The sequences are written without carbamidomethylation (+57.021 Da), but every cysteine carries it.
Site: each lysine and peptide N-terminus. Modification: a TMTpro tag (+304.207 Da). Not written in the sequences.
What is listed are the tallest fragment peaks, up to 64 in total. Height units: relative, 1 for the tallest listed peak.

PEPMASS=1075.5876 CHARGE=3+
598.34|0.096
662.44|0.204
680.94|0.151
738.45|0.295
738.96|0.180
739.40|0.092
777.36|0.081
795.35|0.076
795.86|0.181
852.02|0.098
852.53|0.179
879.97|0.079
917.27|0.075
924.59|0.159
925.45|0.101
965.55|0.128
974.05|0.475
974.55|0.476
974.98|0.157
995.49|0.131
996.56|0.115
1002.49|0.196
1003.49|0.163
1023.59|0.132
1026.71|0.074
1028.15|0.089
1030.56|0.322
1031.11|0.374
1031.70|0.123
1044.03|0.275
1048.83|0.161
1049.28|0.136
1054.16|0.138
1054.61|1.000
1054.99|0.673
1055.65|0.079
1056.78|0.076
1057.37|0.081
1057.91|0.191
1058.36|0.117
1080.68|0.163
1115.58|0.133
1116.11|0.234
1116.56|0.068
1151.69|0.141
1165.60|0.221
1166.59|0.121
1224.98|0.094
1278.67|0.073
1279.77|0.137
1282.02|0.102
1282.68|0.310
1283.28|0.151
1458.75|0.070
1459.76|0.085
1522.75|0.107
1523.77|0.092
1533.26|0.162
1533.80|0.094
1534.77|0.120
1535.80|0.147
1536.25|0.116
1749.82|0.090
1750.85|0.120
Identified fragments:
- y6, 662.44
- b7++, 680.94
- b8++, 738.45
- y7, 777.36
- b9++, 795.86
- b10++, 852.02
- y8, 924.59
- y8 13C, 925.45
- b12++, 974.05
- y9, 995.49
- b13++, 1030.56
- b15++, 1116.11
- y11, 1165.60
- y11 13C, 1166.59
- b17++, 1224.98
- y12, 1278.67
- b18++, 1282.68
- b8-NH3, 1458.75
- y14, 1522.75
- y14 13C, 1523.77
- y16, 1749.82
- y16 13C, 1750.85
First choice: VEKPQAVDNIEDIVAAFDGIM(ox)VAR
Conf.: fairly high
Lower-ranked matches: none close
Elemental formula: C130[13C]14H236N32[15N]4O44S
Calculated mass: 3223.7408 Da
Mass error: +0.1 ppm
Matched intensity: 34%
Cleavages seen: 10 of 23
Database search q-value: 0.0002
Protein: Pyruvate kinase (KY5_1972c, A0A291Q5B4)
Position in protein: 219-242
Protein's organism: Streptomyces formicae
Measured neutral mass: 3223.741 Da

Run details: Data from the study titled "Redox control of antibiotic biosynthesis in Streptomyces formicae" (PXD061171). Sample origin: Streptomyces formicae. Experimental condition: material: whole-cell biomass; medium: SFM agar; time: 5 days growth. The protein sample was treated with trypsin for digestion. Mass spectrometer: Orbitrap Eclipse. Fragmentation method: CID. Fragments were measured at unit resolution, so match them within 0.5 m/z.